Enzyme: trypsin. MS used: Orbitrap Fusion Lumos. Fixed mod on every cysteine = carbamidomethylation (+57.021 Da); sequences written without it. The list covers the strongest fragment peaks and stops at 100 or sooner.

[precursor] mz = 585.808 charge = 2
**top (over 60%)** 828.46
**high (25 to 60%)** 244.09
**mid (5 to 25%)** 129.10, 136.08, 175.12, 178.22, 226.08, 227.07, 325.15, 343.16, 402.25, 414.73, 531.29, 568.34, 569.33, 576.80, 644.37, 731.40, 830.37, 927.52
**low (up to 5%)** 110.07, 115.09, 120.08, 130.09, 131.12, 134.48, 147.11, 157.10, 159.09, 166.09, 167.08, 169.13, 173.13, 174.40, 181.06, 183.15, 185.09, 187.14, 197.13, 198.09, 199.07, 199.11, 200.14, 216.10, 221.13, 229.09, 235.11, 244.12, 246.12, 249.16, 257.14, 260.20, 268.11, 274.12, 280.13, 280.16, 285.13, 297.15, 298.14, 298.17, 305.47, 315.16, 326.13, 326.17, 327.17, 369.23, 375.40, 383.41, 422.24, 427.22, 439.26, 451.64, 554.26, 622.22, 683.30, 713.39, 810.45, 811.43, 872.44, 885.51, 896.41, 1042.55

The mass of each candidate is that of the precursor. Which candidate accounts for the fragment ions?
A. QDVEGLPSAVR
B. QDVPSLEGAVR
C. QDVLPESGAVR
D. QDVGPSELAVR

Option B, QDVPSLEGAVR. Matched b and y ions by option: 7 for A, 11 for B, 8 for C and 7 for D.

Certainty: 0.99
Ion assignments: {"157.10": "internal PS-CO", "167.08": "internal PS-H2O", "169.13": "internal VP-CO", "175.12": "y1", "185.09": "internal PS", "197.13": "internal VP", "216.10": "a2", "226.08": "b2-H2O", "227.07": "b2-NH3", "244.09": "b2", "257.14": "y5-H2O++", "315.16": "a3", "325.15": "b3-H2O", "326.13": "b3-NH3", "343.16": "b3", "402.25": "y4", "414.73": "y8++", "427.22": "internal PSLE", "531.29": "y5", "576.80": "precursor-H2O++", "644.37": "y6", "713.39": "y7-H2O", "731.40": "y7", "810.45": "y8-H2O", "811.43": "y8-NH3", "828.46": "y8", "927.52": "y9", "1042.55": "y10"}